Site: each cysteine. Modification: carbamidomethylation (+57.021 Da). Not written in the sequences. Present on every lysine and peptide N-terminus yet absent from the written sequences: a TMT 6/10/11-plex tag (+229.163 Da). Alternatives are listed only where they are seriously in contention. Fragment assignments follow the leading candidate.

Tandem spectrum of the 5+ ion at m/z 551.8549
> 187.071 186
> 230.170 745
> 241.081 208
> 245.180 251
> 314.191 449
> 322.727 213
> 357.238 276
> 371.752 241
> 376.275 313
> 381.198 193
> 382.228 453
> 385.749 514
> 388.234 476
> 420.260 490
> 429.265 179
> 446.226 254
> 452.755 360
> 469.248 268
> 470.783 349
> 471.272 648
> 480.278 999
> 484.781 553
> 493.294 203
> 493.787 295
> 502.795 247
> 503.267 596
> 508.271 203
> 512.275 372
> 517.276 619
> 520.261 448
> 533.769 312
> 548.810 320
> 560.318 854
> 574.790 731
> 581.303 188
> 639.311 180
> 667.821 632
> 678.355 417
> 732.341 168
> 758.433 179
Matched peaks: 230.170 is intact tag | 322.727 is b2++ | 357.238 is b3-H3PO4++ | 376.275 is y1 | 385.749 is b4-H3PO4++ | 388.234 is y5++ | 452.755 is y6++ | 469.248 is b5-H3PO4++ | 508.271 is y7-H2O++ | 517.276 is y7++ | 533.769 is b6-H3PO4++ | 574.790 is y8++ | 639.311 is y9++ | 667.821 is y10++ | 732.341 is y11++ | 758.433 is y5-NH3
Suggested sequence: KGS[Phospho]GS[Phospho]EQEGEDEEGGERK (0.99)
Modified residues: phosphorylation on S3 and phosphorylation on S5
Chemical formula: C97[13C]12H180N27[15N]3O48P2
Calculated monoisotopic mass: 2754.2355 Da
Share of listed intensity explained: 40%
Protein: RNA polymerase-associated protein CTR9 homolog (CTR9, Q6PD62)
Observed mass: 2754.238 Da
Stretches of unproven order: K1-G2, S3-Q7, G14-R17

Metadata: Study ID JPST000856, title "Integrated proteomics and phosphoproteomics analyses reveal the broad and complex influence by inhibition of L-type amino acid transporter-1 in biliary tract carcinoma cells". The sample is from Homo sapiens. Sample details: strain: KKU-055; material: biliary tract cancer cells; extract: IMAC phosphopeptide enrichment. Enzyme: trypsin. Measurements were performed with Q Exactive as the instrument.